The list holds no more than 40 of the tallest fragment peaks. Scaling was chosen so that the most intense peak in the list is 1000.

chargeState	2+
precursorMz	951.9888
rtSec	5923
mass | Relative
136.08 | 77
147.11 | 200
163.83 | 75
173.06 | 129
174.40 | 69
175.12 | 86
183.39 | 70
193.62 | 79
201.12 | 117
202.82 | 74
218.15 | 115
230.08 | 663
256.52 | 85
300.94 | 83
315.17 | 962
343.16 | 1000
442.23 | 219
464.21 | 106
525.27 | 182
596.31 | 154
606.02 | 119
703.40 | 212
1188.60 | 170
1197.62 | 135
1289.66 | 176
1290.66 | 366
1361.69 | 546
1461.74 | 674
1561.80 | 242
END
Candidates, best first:
- (+43.01)-EGIVTATEQEVKEDIAK | 0.99
Modified residues: carbamylation on the N-terminus; Formula: C80H135N21O32; Bonds covered: 9 of 16; Source protein: Heat shock protein 75 kDa, mitochondrial (TRAP1, Q12931); Residues: 450-466; Measured neutral mass: 1901.963 Da
Peak identities: 147.11 (y1), 173.06 (b1), 201.12 (y2-NH3), 218.15 (y2), 230.08 (b2), 315.17 (a3), 343.16 (b3), 442.23 (b4), 525.27 (b5-H2O), 596.31 (b6-H2O), 703.40 (y6), 1188.60 (y10), 1289.66 (y11), 1461.74 (y13)

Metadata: Sampled organism(s): Homo sapiens. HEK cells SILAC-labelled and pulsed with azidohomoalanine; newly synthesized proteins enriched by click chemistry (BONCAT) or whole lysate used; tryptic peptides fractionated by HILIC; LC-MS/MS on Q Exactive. Cleavage enzyme: trypsin. The spectra were recorded with HCD fragmentation.